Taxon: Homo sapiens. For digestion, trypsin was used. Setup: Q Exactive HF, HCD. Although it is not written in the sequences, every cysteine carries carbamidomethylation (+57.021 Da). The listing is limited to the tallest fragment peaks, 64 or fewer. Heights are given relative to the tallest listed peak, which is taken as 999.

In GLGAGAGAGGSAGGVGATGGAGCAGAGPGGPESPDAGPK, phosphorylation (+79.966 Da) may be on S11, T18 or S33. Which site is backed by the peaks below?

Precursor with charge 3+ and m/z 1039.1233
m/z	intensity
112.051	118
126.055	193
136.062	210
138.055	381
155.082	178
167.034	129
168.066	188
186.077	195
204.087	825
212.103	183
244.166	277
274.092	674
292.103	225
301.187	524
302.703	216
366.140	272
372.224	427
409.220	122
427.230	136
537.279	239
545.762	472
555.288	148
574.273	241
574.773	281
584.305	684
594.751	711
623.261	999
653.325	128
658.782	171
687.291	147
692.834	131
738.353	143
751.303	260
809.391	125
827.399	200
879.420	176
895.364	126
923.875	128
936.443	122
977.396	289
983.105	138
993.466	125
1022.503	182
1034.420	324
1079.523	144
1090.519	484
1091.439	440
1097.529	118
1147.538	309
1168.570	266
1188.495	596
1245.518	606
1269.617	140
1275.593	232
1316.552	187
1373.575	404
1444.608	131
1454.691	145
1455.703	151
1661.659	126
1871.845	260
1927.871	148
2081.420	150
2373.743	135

The modification sits at S33, so the peptide is GLGAGAGAGGSAGGVGATGGAGCAGAGPGGPES(ph)PDAGPK. There is a fit between y12 2+ at 594.751, y13 2+ at 623.261 and y13 at 1245.518 and S33, and none between y12 2+ at 594.751, y13 2+ at 623.261 and y13 at 1245.518 and T18. The signal assigned to y12 2+ at 594.751, y13 2+ at 623.261 and y13 at 1245.518 is compatible with S33 and not with S11.

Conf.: firm
Marked peaks:
244.166 y2
301.187 y3
372.224 y4
584.305 y6
751.303 y7
977.396 y9
1034.420 y10
1091.439 y11
1188.495 y12
594.751 y12 2+
1245.518 y13
623.261 y13 2+
1316.552 y14
658.782 y14 2+
1373.575 y15
687.291 y15 2+
1444.608 y16
1661.659 y18
895.364 y20 2+
923.875 y21 2+
427.230 b6
555.288 b8
827.399 b12
1097.529 b16
1168.570 b17
1269.617 b18
1454.691 b21
1927.871 b27
653.325 y7-H3PO4
879.420 y9-H3PO4
936.443 y10-H3PO4
993.466 y11-H3PO4
1090.519 y12-H3PO4
545.762 y12-H3PO4 2+
1147.538 y13-H3PO4
574.273 y13-H3PO4 2+
1275.593 y15-H3PO4
409.220 b6-H2O
537.279 b8-H2O
738.353 b11-H2O
809.391 b12-H2O
1022.503 b15-H2O
1079.523 b16-H2O
155.082 int(GP)
212.103 int(GPG)
574.773 y13-H3PO4 2+ iso1
1455.703 b21 iso1